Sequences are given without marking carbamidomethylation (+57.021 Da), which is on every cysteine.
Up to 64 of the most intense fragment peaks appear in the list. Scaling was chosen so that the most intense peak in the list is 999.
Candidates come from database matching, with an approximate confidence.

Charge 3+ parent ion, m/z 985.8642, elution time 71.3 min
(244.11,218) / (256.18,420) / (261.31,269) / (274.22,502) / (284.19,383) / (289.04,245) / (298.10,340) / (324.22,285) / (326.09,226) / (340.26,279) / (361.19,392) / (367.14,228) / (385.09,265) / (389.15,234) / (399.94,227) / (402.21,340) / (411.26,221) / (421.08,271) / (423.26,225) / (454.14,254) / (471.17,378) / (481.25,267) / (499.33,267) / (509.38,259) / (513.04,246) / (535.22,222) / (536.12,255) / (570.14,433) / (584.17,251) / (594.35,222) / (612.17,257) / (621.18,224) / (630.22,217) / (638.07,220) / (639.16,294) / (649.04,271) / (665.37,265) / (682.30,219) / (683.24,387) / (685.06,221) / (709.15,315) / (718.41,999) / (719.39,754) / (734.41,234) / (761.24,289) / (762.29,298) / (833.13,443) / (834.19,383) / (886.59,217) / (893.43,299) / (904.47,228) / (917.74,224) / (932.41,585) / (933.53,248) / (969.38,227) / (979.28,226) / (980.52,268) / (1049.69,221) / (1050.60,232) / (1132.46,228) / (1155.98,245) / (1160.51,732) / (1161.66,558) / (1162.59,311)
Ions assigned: y3 +TLK = 361.19, y5 +FL = 621.18, y6 +P = 718.41, y8 +VD = 932.41, y10 +DI = 1160.51, b3 +VIA = 284.19, b4 +T = 385.09, b6 +GG = 499.33, b7 +L = 612.17, b8 +A = 683.24, b10 +PL = 893.43, b4-H2O = 367.14, b6-H2O = 481.25, b8-H2O = 665.37, a3 = 256.18, b9-H2O or b16²⁺ = 762.29, y7 or b17-H2O²⁺ = 833.13, y8 13C = 933.53, y10 13C = 1161.66
Possible identities: {"VIATGGLAPLIANESDCIDIVDPFLTLK": "90%"}
Modified residues: only the fixed ones
Molecular formula: C133H219N31O42S
Monoisotopic mass: 2954.5675 Da
Error: +1.1 ppm
Share of listed intensity explained: 38%
Cleavages seen: 11 of 27
Source protein: Type III pantothenate kinase (coaX, P37564)
Position in protein: 217-244
Protein's organism: Bacillus subtilis
Order not fixed by the main ion series: V1-A3, P9-L10, I11-I18, D19-I20, V21-D22, F24-L25, T26-K28

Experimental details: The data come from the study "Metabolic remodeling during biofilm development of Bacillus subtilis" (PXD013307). The specimen is from Bacillus subtilis subsp. subtilis NCIB 3610 = ATCC 6051 = DSM 10. The sample: strain: NCIB 3610; material: pellicle biofilm cells; time: 32 h. Digestion enzyme: trypsin. Fragmentation was done with HCD. Expect fragment mass errors of up to 0.5 m/z.